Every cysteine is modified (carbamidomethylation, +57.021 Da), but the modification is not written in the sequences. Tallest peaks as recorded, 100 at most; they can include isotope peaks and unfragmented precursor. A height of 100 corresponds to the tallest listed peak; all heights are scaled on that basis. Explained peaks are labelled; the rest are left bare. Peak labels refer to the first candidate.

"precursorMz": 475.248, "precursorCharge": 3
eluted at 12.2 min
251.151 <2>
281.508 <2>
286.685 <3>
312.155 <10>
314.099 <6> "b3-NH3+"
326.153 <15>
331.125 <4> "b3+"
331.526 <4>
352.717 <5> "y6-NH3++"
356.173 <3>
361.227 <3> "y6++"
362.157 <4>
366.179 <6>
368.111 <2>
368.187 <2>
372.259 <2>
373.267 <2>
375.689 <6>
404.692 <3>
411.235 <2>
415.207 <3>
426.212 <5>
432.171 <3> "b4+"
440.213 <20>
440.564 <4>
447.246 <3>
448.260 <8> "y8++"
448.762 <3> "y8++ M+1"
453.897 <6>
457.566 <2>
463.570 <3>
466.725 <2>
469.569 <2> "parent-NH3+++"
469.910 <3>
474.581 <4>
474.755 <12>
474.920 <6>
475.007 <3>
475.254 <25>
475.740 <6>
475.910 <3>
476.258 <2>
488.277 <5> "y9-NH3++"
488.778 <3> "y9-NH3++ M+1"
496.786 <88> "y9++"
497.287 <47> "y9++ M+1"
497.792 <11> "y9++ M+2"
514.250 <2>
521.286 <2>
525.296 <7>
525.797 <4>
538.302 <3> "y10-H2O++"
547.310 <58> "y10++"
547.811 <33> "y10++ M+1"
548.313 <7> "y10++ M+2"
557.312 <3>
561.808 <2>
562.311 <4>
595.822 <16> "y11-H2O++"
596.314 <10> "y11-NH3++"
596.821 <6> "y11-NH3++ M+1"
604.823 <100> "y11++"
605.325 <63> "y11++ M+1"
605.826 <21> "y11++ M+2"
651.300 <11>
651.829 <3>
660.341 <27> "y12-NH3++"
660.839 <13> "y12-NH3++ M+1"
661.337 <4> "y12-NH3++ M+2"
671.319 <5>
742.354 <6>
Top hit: SQDTPSSPPRVPR 90%
Modified residues: none; Calculated mass: 1422.7215 Da; Matched intensity: 70%; Protein: Uncharacterized protein (MXAN_4968, Q1D2J9); Species: Myxococcus xanthus; Stretches of unproven order: S1-Q2, P8-R13

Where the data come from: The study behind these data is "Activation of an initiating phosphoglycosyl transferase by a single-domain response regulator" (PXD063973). This one is from Myxococcus xanthus DK 1622. The sample: strain: DK1622 background; material: cells. Enzyme used for proteolysis: trypsin. Data were collected with HCD fragmentation on Orbitrap Exploris 480.